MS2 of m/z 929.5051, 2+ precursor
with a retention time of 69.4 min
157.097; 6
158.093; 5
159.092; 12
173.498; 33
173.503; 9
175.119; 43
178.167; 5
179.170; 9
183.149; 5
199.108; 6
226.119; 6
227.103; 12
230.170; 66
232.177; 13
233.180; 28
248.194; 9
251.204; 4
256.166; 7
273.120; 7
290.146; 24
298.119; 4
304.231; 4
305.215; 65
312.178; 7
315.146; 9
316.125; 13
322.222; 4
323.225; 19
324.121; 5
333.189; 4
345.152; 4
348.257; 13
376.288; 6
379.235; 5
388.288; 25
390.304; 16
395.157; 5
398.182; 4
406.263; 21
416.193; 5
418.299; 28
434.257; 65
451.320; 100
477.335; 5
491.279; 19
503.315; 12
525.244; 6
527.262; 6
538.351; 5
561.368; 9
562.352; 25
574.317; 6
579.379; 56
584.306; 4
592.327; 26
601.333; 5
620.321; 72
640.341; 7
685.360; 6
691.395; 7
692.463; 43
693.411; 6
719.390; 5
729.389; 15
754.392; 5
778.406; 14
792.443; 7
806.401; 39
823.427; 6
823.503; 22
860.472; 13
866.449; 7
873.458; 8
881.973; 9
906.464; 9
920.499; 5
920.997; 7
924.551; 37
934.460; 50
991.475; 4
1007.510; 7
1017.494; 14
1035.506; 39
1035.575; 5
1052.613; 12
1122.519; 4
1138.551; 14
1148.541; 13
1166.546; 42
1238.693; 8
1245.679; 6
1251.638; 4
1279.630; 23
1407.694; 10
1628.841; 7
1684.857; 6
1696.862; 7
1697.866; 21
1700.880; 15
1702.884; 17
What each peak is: 159.092 (W immonium); 305.215 (whole tag); 315.146 (int(WQ)); 398.182 (int(WQT-H2O)); 406.263 (a1); 416.193 (int(WQT)); 434.257 (b1); 451.320 (y1); 491.279 (b2); 561.368 (y2-H2O); 562.352 (y2-NH3); 579.379 (y2); 592.327 (a3); 620.321 (b3); 692.463 (y3); 778.406 (a4); 806.401 (b4); 823.503 (y4); 906.464 (a5); 920.499 (p-H2O^2); 920.997 (p-NH3^2); 924.551 (y5); 934.460 (b5); 1007.510 (a6); 1017.494 (b6-H2O); 1035.506 (b6); 1035.575 (y6-NH3); 1052.613 (y6); 1138.551 (a7); 1148.541 (b7-H2O); 1166.546 (b7); 1238.693 (y7); 1251.638 (a8); 1279.630 (b8); 1407.694 (b9)
Peptide matches:
1. [+304.2071]-EGEWQTMIQK[+304.2071] 99%
Mods: a TMTpro tag on the N-terminus and a TMTpro tag on K10
Chemical formula: C70[13C]14H134N16[15N]4O24S
Monoisotopic mass: 1856.9952 Da
Precursor mass error: +0.3 ppm
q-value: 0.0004
Neutral mass: 1856.996 Da
Order not shown by the fragments: none

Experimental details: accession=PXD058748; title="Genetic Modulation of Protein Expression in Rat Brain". The biological material was derived from Rattus norvegicus. Recorded for this sample: material: whole brain. Cleavage enzyme: trypsin. Setup: Orbitrap Fusion, HCD.